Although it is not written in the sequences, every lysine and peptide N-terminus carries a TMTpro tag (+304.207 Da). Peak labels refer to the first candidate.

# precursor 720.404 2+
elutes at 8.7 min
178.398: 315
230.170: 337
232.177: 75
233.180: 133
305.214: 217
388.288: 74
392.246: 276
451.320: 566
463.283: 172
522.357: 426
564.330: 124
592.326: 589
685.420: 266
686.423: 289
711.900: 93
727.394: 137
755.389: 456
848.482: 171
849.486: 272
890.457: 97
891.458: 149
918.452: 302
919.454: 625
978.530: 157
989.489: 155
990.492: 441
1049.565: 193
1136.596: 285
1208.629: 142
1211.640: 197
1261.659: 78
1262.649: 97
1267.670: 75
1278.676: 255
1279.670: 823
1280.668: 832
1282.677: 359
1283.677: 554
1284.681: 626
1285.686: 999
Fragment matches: cleaved tag (305.214), b1 (392.246), y1 (451.320), b2 (463.283), y2 (522.357), a3 (564.330), b3 (592.326), y3 (685.420), a4 (727.394), b4 (755.389), y4 (848.482), a5 (890.457), b5 (918.452), b6 (989.489)
Top hit: SAEYYAK (99%)
Mods: only the fixed ones
Molecular formula: C54[13C]14H104N10[15N]4O19
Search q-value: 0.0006

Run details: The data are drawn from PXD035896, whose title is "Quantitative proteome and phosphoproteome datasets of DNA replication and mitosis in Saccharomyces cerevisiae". The sample comes from Saccharomyces cerevisiae. The study profiles proteome and phosphoproteome changes during S-phase progression and mitotic arrest in budding yeast. Triplicate cultures were synchronized in G1 with alpha factor and released into fresh medium (harvested at 30 and 40 min, early and late S-phase) or into nocodazole (harvested at 90 min, mitotic arrest). Samples were multiplexed with TMT isobaric tags. Experimental condition: strain: W303; material: cells; genotype: wild type; medium: YEPD (yeast extract, peptone, glucose); method: TMT isobaric labelling. Protease used: trypsin. Tandem mass spectra were obtained by HCD.